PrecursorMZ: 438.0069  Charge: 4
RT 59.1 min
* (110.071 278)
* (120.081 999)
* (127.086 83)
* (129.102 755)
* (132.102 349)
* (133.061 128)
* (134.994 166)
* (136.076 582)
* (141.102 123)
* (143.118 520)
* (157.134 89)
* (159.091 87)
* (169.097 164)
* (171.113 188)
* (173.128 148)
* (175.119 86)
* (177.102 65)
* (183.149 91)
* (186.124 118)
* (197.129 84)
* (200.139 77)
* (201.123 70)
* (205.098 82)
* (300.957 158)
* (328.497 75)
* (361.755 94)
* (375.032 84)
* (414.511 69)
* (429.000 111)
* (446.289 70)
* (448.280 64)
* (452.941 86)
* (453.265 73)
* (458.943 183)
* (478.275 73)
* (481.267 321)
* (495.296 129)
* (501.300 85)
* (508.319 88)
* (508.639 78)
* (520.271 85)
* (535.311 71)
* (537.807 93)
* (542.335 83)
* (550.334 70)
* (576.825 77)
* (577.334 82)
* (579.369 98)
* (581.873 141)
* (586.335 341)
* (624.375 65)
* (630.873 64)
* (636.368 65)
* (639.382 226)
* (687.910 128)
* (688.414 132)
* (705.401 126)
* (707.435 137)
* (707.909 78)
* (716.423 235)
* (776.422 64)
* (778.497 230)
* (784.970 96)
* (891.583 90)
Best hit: AVFGPDGTLLAKYRKI
How sure: very high
Modified residues: none; Monoisotopic mass: 1747.9985 Da; Cleavages seen: 9 of 15; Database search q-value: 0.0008; From protein: Omega-amidase NIT2 (NIT2, Q9NQR4); Taxon: Homo sapiens
Explained peaks: 120.08 -> Imm-F, 136.08 -> Imm-Y, 143.12 -> a2, 132.10 -> y1, 716.42 -> y13^2, 778.50 -> y6, 639.38 -> y11^2, 171.11 -> b2, 458.94 -> y12^3, 581.87 -> y10^2, 688.41 -> y12^2+i, 687.91 -> y12^2, 579.37 -> y4, 891.58 -> y7, 205.10 -> internal FG, 707.91 -> y13-17^2, 576.83 -> b12-18^2, 200.14 -> y3-17^2, 446.29 -> y7^2, 177.10 -> internal FG-28, 630.87 -> y11-17^2

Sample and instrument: Organisms in this study: Escherichia coli and Homo sapiens. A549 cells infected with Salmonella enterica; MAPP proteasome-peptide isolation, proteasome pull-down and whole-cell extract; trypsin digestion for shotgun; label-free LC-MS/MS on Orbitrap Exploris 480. Conditions of this sample: strain: A549; material: cells. Protease treatment was omitted before the peptides were measured. Instrument used: Orbitrap Exploris 480. Fragmentation used: HCD.